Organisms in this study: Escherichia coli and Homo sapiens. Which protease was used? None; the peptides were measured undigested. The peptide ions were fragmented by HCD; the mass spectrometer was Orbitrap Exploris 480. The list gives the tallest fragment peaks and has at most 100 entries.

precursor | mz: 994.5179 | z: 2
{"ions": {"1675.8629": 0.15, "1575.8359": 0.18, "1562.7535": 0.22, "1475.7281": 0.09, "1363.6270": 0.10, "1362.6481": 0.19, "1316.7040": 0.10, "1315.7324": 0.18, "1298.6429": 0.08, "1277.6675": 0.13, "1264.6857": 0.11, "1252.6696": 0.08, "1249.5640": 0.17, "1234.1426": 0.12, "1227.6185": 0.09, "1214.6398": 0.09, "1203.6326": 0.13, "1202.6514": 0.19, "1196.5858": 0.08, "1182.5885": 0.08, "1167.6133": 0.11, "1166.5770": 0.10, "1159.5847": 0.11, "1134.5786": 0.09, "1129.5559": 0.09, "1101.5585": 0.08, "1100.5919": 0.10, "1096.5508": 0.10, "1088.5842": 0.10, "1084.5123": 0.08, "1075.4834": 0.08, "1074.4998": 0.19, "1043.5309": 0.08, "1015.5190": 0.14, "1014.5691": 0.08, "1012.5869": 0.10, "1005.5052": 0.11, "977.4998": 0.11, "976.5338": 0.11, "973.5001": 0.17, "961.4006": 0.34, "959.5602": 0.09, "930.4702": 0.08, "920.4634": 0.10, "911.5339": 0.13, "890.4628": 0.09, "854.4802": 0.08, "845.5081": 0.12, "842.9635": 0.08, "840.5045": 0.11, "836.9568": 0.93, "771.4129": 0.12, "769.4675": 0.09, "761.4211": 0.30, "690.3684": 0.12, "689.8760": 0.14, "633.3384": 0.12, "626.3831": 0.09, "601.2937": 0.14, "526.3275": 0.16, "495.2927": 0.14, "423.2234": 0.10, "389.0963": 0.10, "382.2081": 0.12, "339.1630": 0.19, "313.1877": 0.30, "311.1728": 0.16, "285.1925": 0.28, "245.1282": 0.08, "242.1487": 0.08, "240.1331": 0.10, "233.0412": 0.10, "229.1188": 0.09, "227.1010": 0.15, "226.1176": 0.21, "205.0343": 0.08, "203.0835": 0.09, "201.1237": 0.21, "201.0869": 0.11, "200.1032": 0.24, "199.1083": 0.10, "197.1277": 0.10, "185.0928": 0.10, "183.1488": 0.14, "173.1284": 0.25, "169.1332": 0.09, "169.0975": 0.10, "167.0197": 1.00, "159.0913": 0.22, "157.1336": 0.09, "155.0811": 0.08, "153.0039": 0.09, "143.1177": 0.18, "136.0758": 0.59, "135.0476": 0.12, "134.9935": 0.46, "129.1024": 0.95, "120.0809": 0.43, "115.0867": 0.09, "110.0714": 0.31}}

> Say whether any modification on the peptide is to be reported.
The answer is no.

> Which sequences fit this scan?
* AAGIISLLDEDEPQLKEF (0.99)

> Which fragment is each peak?
a2: 115.09
Imm-F: 120.08
b3: 200.10
a4: 285.19
b4: 313.19
y3: 423.22
b6-H2O: 495.29
b7: 626.38
y6: 761.42
y7: 890.46
y8: 1005.51
b12: 1227.62
y10: 1249.56
y11: 1362.65
y12: 1475.73
y13: 1562.75
y14: 1675.86

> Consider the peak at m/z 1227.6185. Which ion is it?
The peak at m/z 1227.6185 is b12: the first 12 residues (AAGIISLLDEDE), charge 1+.

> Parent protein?
26S proteasome non-ATPase regulatory subunit 1 (PSMD1, Q99460, Homo sapiens), residues 5 to 22.

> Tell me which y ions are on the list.
y3, y6, y7, y8, y10, y11, y12, y13 and y14.

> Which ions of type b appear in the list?
b3, b4, b7 and b12.